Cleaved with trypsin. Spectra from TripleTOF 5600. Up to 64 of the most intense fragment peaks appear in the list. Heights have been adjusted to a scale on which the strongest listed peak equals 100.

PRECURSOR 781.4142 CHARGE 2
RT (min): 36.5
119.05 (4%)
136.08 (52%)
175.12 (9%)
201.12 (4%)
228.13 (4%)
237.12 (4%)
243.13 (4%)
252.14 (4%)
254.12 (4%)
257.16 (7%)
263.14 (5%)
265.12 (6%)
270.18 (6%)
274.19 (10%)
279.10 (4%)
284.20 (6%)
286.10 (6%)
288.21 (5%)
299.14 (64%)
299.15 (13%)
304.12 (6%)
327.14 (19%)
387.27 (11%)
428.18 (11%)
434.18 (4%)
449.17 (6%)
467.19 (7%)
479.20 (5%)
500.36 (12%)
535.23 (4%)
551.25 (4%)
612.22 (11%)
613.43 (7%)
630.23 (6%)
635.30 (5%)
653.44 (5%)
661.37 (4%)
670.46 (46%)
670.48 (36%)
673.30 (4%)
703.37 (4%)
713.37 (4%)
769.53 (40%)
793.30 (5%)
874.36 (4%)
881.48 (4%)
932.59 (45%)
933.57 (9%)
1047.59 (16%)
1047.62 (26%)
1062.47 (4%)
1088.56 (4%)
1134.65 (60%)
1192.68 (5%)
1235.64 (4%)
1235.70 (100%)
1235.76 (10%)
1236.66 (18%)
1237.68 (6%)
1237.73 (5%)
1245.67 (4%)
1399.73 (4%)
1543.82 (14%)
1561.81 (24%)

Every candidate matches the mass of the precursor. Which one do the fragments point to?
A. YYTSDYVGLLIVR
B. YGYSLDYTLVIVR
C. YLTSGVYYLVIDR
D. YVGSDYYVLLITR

Selected: A, YYTSDYVGLLIVR. The b and y ions that match come to 16 for A, 3 for B, 1 for C and 2 for D.

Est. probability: 99%
Matched peaks: 175.12 -> y1+, 274.19 -> y2+, 387.27 -> y3+, 500.36 -> y4+, 613.43 -> y5+, 670.46 -> y6+, 769.53 -> y7+, 932.59 -> y8+, 1047.62 -> y9+, 1134.65 -> y10+, 1235.70 -> y11+, 327.14 -> b2+, 428.18 -> b3+, 630.23 -> b5+, 793.30 -> b6+, 1062.47 -> b9+, 257.16 -> y2-NH3+, 653.44 -> y6-NH3+, 612.22 -> b5-H2O+, 874.36 -> b7-H2O+, 299.14 -> a2+, 1561.81 -> precursor+, 237.12 -> YT-CO internal, 263.14 -> YV internal, 265.12 -> YT internal, 284.20 -> GLL internal, 286.10 -> TSD-H2O internal, 304.12 -> TSD internal, 136.08 -> imm Y